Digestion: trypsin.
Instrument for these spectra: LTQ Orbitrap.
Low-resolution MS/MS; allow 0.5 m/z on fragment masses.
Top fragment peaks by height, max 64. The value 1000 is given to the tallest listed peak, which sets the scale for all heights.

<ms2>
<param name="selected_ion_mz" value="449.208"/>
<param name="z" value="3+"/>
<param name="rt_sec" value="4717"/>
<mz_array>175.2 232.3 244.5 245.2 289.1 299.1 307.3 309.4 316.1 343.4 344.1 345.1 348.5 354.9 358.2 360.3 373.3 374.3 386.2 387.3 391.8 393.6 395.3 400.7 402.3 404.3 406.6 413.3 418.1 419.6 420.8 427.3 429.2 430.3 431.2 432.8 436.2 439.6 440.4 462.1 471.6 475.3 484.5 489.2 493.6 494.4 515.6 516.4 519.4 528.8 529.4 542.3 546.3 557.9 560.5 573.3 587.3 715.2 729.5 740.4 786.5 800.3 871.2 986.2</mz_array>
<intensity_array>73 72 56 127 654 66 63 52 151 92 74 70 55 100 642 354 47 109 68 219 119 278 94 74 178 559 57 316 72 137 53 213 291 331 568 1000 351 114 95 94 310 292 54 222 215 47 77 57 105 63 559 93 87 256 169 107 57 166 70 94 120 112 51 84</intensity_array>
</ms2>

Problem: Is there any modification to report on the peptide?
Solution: The answer is no.

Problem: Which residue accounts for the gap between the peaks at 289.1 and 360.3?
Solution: Gap 71.2: alanine (A), residue mass 71.0.

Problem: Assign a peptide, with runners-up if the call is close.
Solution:
* GGDSGAGAAAAAEAGGR, 99%

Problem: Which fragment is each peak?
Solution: 289.1 -> y3; 358.2 -> b10^2; 529.4 -> b14^2; 360.3 -> y4; 429.2 -> b12^2; 393.6 -> b11^2; 557.9 -> b15^2; 489.2 -> y5; 387.3 -> y9^2; 493.6 -> b13^2; 427.3 -> b6-H2O; 715.2 -> b10; 316.1 -> y7^2; 245.2 -> y5^2; 573.3 -> b8; 542.3 -> y6-H2O; 986.2 -> b13; 515.6 -> y13^2; 175.2 -> y1; 232.3 -> y2; 299.1 -> b4-H2O

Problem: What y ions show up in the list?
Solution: y1, y2, y3, y4, y5, y7, y9 and y13.

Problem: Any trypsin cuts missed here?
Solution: Zero.

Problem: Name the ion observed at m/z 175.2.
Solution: m/z: 175.2 | Ion: y1 | Description: the last residue (R), charge 1+